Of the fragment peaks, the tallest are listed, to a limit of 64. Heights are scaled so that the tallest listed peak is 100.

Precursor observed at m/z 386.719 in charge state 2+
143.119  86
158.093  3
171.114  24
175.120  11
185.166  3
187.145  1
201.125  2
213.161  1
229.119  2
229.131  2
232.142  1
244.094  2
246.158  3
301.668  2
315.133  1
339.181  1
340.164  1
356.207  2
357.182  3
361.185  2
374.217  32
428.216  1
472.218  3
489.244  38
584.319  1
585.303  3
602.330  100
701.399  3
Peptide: AVLDQAR, probability 0.99
PTMs: none | Formula: C32H57N11O11 | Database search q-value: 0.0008 | From protein: 60S ribosomal protein L4 (LOC113508986, A0A7E5X5U8) | Position in protein: 342-348 | Organism: Trichoplusia ni | Observed mass: 771.423 Da
Assigned peaks: y1 (175.120), y2 (246.158), y3 (374.217), y4 (489.244), y5 (602.330), y5 2+ (301.668), y6 (701.399), b2 (171.114), y1-NH3 (158.093), y2-NH3 (229.131), y3-H2O (356.207), y4-NH3 (472.218), y5-H2O (584.319), y5-NH3 (585.303), a2 (143.119), VL-CO internal (185.166), LD-CO internal (201.125), VL internal (213.161), LD internal (229.119), DQ internal (244.094), DQA internal (315.133), LDQ internal (357.182), LDQA internal (428.216)

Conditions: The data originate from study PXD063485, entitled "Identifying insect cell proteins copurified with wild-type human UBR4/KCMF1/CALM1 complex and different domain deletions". The sample derives from Trichoplusia ni. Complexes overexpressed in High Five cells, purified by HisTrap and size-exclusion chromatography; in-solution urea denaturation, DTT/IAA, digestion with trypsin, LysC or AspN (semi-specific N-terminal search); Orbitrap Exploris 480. Sample conditions: strain: High Five cells; material: purified recombinant human UBR4/KCMF1/CALM1 complex with copurified insect proteins; extract: HisTrap affinity and size-exclusion purification. Peptides were generated by digestion with trypsin. These are HCD spectra acquired on Orbitrap Exploris 480.